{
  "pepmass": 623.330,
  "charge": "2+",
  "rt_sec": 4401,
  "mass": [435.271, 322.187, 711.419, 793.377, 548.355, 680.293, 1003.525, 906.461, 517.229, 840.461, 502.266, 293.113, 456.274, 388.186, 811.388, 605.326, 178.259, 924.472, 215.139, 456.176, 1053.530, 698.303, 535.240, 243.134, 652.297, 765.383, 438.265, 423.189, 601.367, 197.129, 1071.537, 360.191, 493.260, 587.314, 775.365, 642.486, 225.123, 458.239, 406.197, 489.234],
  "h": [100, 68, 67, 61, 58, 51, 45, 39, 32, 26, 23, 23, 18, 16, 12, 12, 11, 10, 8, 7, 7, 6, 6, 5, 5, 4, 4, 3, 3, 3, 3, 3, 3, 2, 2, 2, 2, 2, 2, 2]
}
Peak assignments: 322.187 [y2 +FR] | 435.271 [y3 +I] | 548.355 [y4 +I] | 711.419 [y5 +Y] | 840.461 [y6 +E] | 1003.525 [y7 +Y] | 502.266 [y7^2] | 243.134 [b2 +EI] | 406.197 [b3 +Y] | 535.240 [b4 +E] | 698.303 [b5 +Y] | 811.388 [b6 +I] | 924.472 [b7 +I] | 1071.537 [b8 +F] | 493.260 [y7-H2O^2] | 225.123 [b2-H2O] | 388.186 [b3-H2O] | 517.229 [b4-H2O] | 680.293 [b5-H2O] | 793.377 [b6-H2O] | 906.461 [b7-H2O] | 1053.530 [b8-H2O] | 215.139 [a2] | 293.113 [internal YE] | 456.176 [internal YEY]
Shortlist: {"EIYEYIIFR": 0.99}
Mods: none
Chemical formula: C61H88N12O16
Calculated mass: 1244.6441 Da
Matched intensity: 90%
Taxon: Homo sapiens
Neutral mass: 1244.645 Da

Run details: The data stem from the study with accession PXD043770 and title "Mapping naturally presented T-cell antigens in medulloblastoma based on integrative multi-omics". Origin (species): Homo sapiens. Proteolytic digestion was not part of the sample preparation. How were the spectra acquired? On Orbitrap Fusion Lumos, using CID.